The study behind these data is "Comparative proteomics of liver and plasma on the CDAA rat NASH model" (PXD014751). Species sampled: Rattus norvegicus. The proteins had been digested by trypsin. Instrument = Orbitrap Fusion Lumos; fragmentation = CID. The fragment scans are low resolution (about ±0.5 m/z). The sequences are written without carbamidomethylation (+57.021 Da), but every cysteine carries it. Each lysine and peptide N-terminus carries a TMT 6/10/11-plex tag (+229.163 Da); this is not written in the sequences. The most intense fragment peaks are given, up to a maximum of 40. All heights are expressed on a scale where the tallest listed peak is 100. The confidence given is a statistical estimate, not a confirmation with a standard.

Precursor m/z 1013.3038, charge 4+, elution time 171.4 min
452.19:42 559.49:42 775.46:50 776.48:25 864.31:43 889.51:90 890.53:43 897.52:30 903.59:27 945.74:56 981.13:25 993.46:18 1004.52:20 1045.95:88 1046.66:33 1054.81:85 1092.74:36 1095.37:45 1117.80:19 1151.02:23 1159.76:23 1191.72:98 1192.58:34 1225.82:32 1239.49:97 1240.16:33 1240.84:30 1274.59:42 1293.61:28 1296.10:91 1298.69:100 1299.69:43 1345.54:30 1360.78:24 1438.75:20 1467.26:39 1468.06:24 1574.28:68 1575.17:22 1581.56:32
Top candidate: TFPTVNPSTGEVICQ(+0.98)VAEGNKEDVDKAVK
ID confidence: tentative, 45%
Other possibilities: TFPTVNPSTGEVICQVAEGN(+0.98)KEDVDKAVK - tentative, 40%; anything else - speculative, 15%
The doubt is over which residue is modified.
Protein: Aldehyde dehydrogenase, mitochondrial (Aldh2, P11884) | Organism: Rattus norvegicus | Observed mass: 4049.186 Da
Explained peaks (best match):
452.19 42 unassigned
559.49 42 y6^2
775.46 50 b5
776.48 25 b5 M+1
864.31 43 unassigned
889.51 90 b6
890.53 43 b6 M+1
897.52 30 y18^3
903.59 27 y4
945.74 56 y11^2
981.13 25 b16^2
993.46 18 y21^3
1004.52 20 unassigned
1045.95 88 unassigned
1046.66 33 unassigned
1054.81 85 y23^3
1092.74 36 y24^3
1095.37 45 y14^2
1117.80 19 y6
1151.02 23 y15-H2O^2 or y15-NH3^2
1159.76 23 y15^2
1191.72 98 y27^3
1192.58 34 unassigned
1225.82 32 b28^3
1239.49 97 y16^2
1240.16 33 unassigned
1240.84 30 y28^3
1274.59 42 unassigned
1293.61 28 unassigned
1296.10 91 y17^2
1298.69 100 unassigned
1299.69 43 unassigned
1345.54 30 b21^2 or y18^2
1360.78 24 b11
1438.75 20 y20^2
1467.26 39 b23^2
1468.06 24 unassigned
1574.28 68 b25^2
1575.17 22 unassigned
1581.56 32 y23^2